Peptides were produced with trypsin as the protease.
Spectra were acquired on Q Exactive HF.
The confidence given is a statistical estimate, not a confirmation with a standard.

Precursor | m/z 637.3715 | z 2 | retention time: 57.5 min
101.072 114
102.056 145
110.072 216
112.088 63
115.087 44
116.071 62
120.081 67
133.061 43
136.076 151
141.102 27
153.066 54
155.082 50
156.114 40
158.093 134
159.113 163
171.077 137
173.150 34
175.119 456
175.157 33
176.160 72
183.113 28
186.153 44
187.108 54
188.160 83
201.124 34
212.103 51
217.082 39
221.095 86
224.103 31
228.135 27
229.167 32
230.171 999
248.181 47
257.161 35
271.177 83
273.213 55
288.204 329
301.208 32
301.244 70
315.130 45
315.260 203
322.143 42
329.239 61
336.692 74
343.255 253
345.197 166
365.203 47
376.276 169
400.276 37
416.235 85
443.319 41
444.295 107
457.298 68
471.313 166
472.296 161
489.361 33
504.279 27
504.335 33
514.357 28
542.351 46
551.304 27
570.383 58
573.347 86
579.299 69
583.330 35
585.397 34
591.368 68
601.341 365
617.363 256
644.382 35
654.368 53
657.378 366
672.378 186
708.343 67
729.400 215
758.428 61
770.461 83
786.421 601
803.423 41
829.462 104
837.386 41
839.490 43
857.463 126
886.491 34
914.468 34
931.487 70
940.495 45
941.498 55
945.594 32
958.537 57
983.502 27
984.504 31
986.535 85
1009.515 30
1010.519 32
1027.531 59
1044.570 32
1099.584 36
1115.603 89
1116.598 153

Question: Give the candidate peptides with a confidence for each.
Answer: [TMT6plex]-LQADLSELR (prob. 99%)

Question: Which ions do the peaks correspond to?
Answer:
- 175.119: y1 +R
- 288.204: y2 +L
- 504.279: y4 +SE
- 617.363: y5 +L
- 803.423: y7 +AD
- 931.487: y8 +Q
- 343.255: b1 +[TMT6plex]-L
- 471.313: b2 +Q
- 542.351: b3 +A
- 657.378: b4 +D
- 770.461: b5 +L
- 986.535: b7 +SE
- 158.093: y1-NH3
- 271.177: y2-NH3
- 839.490: b6-H2O
- 315.260: a1
- 443.319: a2
- 514.357: a3
- 958.537: a7
- 315.130: QAD internal
- 101.072: imm Q
- 102.056: imm E
- 112.088: imm R-NH3
- 230.171: cleaved tag

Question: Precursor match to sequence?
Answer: +3.4 ppm, based on a calculated m/z of 637.3693.

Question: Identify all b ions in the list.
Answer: b1, b2, b3, b4, b5 and b7.

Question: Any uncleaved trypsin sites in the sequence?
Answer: No.

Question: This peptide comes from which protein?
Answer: FK506-binding protein 15 (Fkbp15, Q6P9Q6), residues 688 to 696.